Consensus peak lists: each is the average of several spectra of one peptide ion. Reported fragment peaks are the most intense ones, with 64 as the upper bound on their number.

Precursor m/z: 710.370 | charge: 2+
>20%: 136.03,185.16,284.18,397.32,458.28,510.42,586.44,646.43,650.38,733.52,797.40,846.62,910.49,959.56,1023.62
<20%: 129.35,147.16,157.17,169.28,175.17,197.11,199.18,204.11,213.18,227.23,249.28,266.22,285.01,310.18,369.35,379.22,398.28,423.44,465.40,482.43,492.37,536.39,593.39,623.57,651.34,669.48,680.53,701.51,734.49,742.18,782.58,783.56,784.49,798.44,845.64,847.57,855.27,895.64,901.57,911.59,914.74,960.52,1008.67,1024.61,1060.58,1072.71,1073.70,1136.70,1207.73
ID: SPVLLLM(+15.99)GGGM(+15.99)GAGK
Confidence: confident, 99%
Modifications: oxidation on M7 and oxidation on M11
Chemical formula: C60H106N16O19S2
Explained intensity: 44%
Backbone bonds with an ion: 10 of 14
Residues the ladder does not order: S1-P2, G10-A13
Assigned peaks:
mz,ion
147.16,y(1)
204.11,y(2)
536.39,y(6)
593.39,y(7)
650.38,y(8)
797.40,y(9)
910.49,y(10)
1023.62,y(11)
1136.70,y(12)
185.16,b(2)
284.18,b(3)
397.32,b(4)
510.42,b(5)
623.57,b(6)
266.22,b(3)-18
379.22,b(4)-18
492.37,b(5)-18
157.17,a(2)
369.35,a(4)
482.43,a(5)
1060.58,a(11)
701.51,precursor-18^2+
398.28,b(4) iso1
651.34,y(8) iso1
798.44,y(9) iso1
911.59,y(10) iso1
1024.61,y(11) iso1

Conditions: Sample origin: Zea mays. Fragmentation type: HCD. Fragments were measured at unit resolution, so match them within 0.5 m/z.